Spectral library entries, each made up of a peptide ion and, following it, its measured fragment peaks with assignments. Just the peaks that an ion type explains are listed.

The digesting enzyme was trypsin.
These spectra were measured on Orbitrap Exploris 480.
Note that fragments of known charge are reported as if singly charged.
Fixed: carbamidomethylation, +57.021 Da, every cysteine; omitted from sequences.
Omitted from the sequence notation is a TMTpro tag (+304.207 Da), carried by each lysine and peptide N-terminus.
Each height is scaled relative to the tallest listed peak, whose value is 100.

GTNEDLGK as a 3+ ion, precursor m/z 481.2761
[305.214, 17][whole tag] [362.236, 18][b1] [451.319, 41][y1] [463.283, 14][b2] [508.341, 100][y2] [577.326, 32][b3] [621.425, 6][y3] [706.367, 8][b4]
[736.451, 6][y4] [821.395, 46][b5]
ID confidence: 99%

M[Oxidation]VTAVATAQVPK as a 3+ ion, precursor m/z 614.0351
[173.091, 9][internal-TA] [200.102, 6][internal-AQ] [274.689, 13][y2++] [301.149, 3][internal-TAQ] [305.213, 14][whole tag] [451.318, 39][y1] [452.250, 6][b1] [548.371, 100][y2]
[551.316, 6][b2] [723.400, 52][b4] [822.468, 35][b5]
ID confidence: 99%

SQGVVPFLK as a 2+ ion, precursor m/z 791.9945
[217.133, 2][internal-PF-CO] [245.128, 3][internal-PF] [285.155, 3][internal-QGV] [305.214, 9][whole tag] [358.212, 1][internal-PFL] [364.251, 3][a1] [392.245, 13][b1] [451.319, 22][y1]
[492.309, 2][a2] [502.292, 2][b2-H2O] [520.304, 6][b2] [564.403, 17][y2] [577.325, 18][b3] [648.398, 20][a4] [676.391, 61][b4] [711.471, 4][y3]
[747.466, 7][a5] [757.453, 2][b5-H2O] [775.461, 67][b5] [782.986, 1][precursor-H2O++] [808.523, 100][y4] [872.516, 2][b6] [907.591, 16][y5] [1006.656, 1][y6]
[1063.679, 5][y7] [1132.667, 4][b8]
ID confidence: 99%

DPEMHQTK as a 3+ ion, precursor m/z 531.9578
[110.071, 100][Imm-H] [305.213, 38][whole tag] [420.240, 57][b1] [451.317, 22][y1] [552.366, 27][y2] [646.336, 46][b3] [663.400, 9][y3-NH3] [680.426, 15][y3]
[777.376, 29][b4]
ID confidence: 99%